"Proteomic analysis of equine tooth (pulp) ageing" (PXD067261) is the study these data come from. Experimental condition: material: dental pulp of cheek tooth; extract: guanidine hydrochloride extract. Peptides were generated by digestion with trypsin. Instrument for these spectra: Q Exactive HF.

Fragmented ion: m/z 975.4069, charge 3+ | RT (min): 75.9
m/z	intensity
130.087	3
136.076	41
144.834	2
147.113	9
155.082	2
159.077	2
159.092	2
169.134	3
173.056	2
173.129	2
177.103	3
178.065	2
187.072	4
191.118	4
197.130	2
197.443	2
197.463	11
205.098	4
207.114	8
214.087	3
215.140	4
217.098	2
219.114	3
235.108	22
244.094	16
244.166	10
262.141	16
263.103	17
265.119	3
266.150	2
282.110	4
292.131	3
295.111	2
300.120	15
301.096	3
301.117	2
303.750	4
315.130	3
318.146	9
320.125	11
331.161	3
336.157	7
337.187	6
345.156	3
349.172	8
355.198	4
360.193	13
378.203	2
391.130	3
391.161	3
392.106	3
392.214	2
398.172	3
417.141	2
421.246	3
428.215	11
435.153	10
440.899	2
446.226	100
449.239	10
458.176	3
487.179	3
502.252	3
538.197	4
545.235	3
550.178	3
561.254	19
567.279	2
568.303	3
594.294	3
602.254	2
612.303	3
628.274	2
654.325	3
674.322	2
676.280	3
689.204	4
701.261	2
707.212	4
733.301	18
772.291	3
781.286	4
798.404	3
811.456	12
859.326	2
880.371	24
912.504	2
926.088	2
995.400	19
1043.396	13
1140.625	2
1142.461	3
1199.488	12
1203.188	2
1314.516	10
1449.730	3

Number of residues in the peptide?
27 amino acid residues.

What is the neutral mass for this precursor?
By the relation M = (m/z − 1.00728) × 3, M is 2923.199 Da.

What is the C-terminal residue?
K, lysine.

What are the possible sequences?
1. LTYAYFM[Oxidation]GGEAGDAFDGFDFGDDPSDK | 0.99

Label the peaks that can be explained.
130.087 y1-NH3
136.076 immonium Y
147.113 y1
159.077 internal GE-CO
173.056 internal GD
177.103 internal GF-CO
187.072 internal GE
191.118 internal AF-CO
197.130 b2-H2O
205.098 internal GF
207.114 internal YA-CO
215.140 b2
219.114 internal AF
235.108 internal YA
244.094 internal GGE
262.141 y2
263.103 internal FD
265.119 internal TY
282.110 internal DPS-H2O
295.111 internal FM[Oxidation]
300.120 internal DPS
315.130 internal GGEA
318.146 internal TYA-H2O
320.125 internal FDG
331.161 y3-H2O
336.157 internal TYA
349.172 y3
360.193 b3-H2O
378.203 b3
391.130 internal M[Oxidation]GGE
391.161 internal GDAF
398.172 internal YAY
421.246 a4
428.215 y4-H2O
435.153 internal DGFD
446.226 y4
449.239 b4
458.176 internal YFM[Oxidation]
561.254 y5
594.294 b5-H2O
612.303 b5
676.280 y6
733.301 y7
880.371 y8
995.400 y9
1142.461 y10
1199.488 y11
1314.516 y12

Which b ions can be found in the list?
b2, b3, b4 and b5.

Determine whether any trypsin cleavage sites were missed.
The peptide contains none.

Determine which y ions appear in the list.
y1, y2, y3, y4, y5, y6, y7, y8, y9, y10, y11 and y12.

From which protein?
Fibrinogen gamma chain (FGG, F6W2Y1), residues 309 to 335.